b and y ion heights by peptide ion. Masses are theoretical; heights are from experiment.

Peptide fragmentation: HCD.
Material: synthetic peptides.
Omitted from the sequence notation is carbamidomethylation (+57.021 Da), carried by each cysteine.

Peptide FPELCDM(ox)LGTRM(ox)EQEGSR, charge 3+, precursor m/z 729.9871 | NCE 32
175.119  0.427 = y1
245.128  0.830 = b2
262.151  0.050 = y2
319.172  0.379 = y3
374.171  0.603 = b3
487.255  0.144 = b4
555.254  0.062 = y9 2+
576.274  0.245 = y5
583.765  0.243 = y10 2+
640.307  0.163 = y11 2+
647.286  0.054 = b5
705.316  0.103 = y6
713.824  0.421 = y12 2+
762.313  0.073 = b6
771.338  0.329 = y13 2+
851.353  0.640 = y14 2+
852.352  0.387 = y7
907.895  1.000 = y15 2+
963.905  0.168 = b16 2+
972.416  0.813 = y16 2+
1020.943  0.185 = y17 2+

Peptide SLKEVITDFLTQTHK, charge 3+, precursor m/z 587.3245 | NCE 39
147.113  0.496 = y1
201.123  0.502 = b2
284.172  0.404 = y2
307.666  0.058 = y5 2+
329.218  0.110 = b3
385.219  0.337 = y3
386.234  0.073 = b7 2+
458.261  0.377 = b4
495.256  0.124 = y8 2+
513.278  0.162 = y4
557.329  0.600 = b5
614.326  1.000 = y5
670.413  0.235 = b6
727.410  0.386 = y6
771.461  0.062 = b7
874.478  0.184 = y7
886.488  0.163 = b8
989.505  0.122 = y8
1090.553  0.150 = y9
1203.637  0.055 = y10

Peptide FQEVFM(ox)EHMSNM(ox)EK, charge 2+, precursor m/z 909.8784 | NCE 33
147.113  0.086 = y1
276.134  1.000 = b2
405.177  0.768 = b3
423.191  0.066 = y3
504.245  0.176 = b4
537.234  0.055 = y4
584.725  0.015 = y9 2+
624.266  0.183 = y5
651.314  0.030 = b5
658.259  0.051 = y10 2+
698.787  0.016 = b11 2+
707.794  0.049 = y11 2+
755.306  0.192 = y6
772.304  0.055 = b12 2+
772.315  0.055 = y12 2+
836.344  0.021 = y13 2+
892.365  0.197 = y7
927.392  0.017 = b7
1021.408  0.101 = y8
1064.451  0.031 = b8
1168.443  0.073 = y9
1315.512  0.105 = y10
1396.566  0.021 = b11
1414.580  0.042 = y11
1543.601  0.038 = b12
1543.623  0.038 = y12

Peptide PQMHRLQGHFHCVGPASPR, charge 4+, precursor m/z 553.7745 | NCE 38
175.119  0.619 = y1
226.119  0.365 = b2
264.150  0.062 = y5 2+
272.172  0.280 = y2
359.204  0.127 = y3
430.241  0.158 = y4
490.740  0.044 = y9 2+
527.294  0.309 = y5
543.275  0.267 = b9 2+
584.315  1.000 = y6
616.809  0.154 = b10 2+
632.804  0.136 = y11 2+
683.383  0.367 = y7
685.338  0.181 = b11 2+
843.414  0.399 = y8
980.473  0.157 = y9

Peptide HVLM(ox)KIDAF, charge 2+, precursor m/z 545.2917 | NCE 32
166.086  0.383 = y1
237.135  1.000 = b2
313.178  0.033 = b5 2+
350.219  0.138 = b3
352.150  0.034 = y3
369.720  0.117 = b6 2+
370.686  0.035 = y6 2+
427.228  0.327 = y7 2+
427.234  0.327 = b7 2+
462.752  0.217 = b8 2+
465.234  0.016 = y4
497.254  0.177 = b4
593.329  0.186 = y5
625.349  0.173 = b5
738.433  0.081 = b6
740.365  0.084 = y6
853.449  0.377 = y7
853.460  0.377 = b7
924.497  0.030 = b8
952.517  0.105 = y8

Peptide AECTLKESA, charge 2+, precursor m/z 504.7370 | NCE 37
177.087  0.414 = y2
201.087  1.000 = b2
306.130  0.055 = y3
361.118  0.110 = b3
404.697  0.225 = y7 2+
434.225  0.994 = y4
460.213  0.198 = b8 2+
462.165  0.072 = b4
469.218  0.852 = y8 2+
547.309  0.383 = y5
648.356  0.200 = y6
808.387  0.276 = y7
832.387  0.087 = b7
919.419  0.061 = b8

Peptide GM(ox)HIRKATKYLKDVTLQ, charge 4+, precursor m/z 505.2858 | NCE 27
147.076  1.000 = y1
205.064  0.023 = b2
260.160  0.098 = y2
306.158  0.012 = b5 2+
342.123  0.014 = b3
370.205  0.028 = b6 2+
405.724  0.044 = b7 2+
439.248  0.019 = b11 3+
455.207  0.012 = b4
456.248  0.012 = b8 2+
520.289  0.118 = b13 3+
520.295  0.118 = b9 2+
553.312  0.152 = b14 3+
586.994  0.735 = b15 3+
601.827  0.025 = b10 2+
611.308  0.069 = b5
624.689  0.723 = b16 3+
640.366  0.019 = y11 2+
658.369  0.064 = b11 2+
722.416  0.036 = b12 2+
779.930  0.061 = b13 2+
829.464  0.144 = b14 2+
879.988  0.071 = b15 2+